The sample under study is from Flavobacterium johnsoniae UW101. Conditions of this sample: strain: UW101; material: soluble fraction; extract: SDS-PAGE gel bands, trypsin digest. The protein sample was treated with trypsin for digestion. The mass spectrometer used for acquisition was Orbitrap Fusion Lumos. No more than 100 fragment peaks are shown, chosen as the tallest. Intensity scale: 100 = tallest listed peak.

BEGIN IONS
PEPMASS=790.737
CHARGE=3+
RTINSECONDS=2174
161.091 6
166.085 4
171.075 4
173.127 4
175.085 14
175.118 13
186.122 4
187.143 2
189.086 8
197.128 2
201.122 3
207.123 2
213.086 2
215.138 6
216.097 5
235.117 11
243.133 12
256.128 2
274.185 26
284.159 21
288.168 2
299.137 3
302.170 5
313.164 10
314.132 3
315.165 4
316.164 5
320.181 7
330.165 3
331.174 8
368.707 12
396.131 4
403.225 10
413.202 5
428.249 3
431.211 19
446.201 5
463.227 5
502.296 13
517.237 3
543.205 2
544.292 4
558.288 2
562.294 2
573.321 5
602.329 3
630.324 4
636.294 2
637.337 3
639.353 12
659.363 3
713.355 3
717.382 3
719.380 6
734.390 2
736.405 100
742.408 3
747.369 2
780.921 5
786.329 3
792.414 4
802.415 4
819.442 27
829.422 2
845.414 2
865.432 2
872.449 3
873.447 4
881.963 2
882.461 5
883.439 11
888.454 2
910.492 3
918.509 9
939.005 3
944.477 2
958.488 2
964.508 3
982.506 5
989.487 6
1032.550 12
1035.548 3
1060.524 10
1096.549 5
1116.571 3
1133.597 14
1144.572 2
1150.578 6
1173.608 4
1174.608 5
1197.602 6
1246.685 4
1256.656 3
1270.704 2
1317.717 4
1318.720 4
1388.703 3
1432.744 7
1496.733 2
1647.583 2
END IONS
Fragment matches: y1 175.12, y2 274.19, y3 403.23, y4 502.30, y5 639.35, y5(2+) 320.18, y6 736.41, y6(2+) 368.71, y7 883.44, y8 982.51, y9 1096.55, y10 1197.60, y13 1496.73, b2 189.09, b3 302.17, b4 431.21, b5 544.29, b8 989.49, b9 1060.52, b10 1173.61, b12 1388.70, y6-17 719.38, y7-64 819.44, y7-18 865.43, y8-64 918.51, y9-64 1032.55, y10-64 1133.60, y11-64 1246.69, y12-64 1317.72, y13-64 1432.74, b2-18 171.08, b3-18 284.16, b4-18 413.20, b11-18 1256.66, a2 161.09, internal SL-28 173.13, internal LT-28 187.14, internal LT-18 197.13, internal SL 201.12, internal PH-28 207.12, internal LT 215.14, internal TN 216.10, internal PH 235.12, internal LE 243.13, internal IW[+15.9949]-28 288.17, internal KDA 315.17, internal IW[+15.9949] 316.16, internal SLE 330.17, internal W[+15.9949]K 331.17, internal KDAL 428.25, internal W[+15.9949]KD 446.20, internal PHVE 463.23, internal W[+15.9949]KDA 517.24, internal LEIW[+15.9949] 558.29, internal PHVEV 562.29, b10 M+1 1174.61, y12-64 M+1 1318.72
First choice: TSLEIW[+15.9949]KDALTNVM[+15.9949]PHVEVR 75%
Precursor neutral mass: 2369.189 Da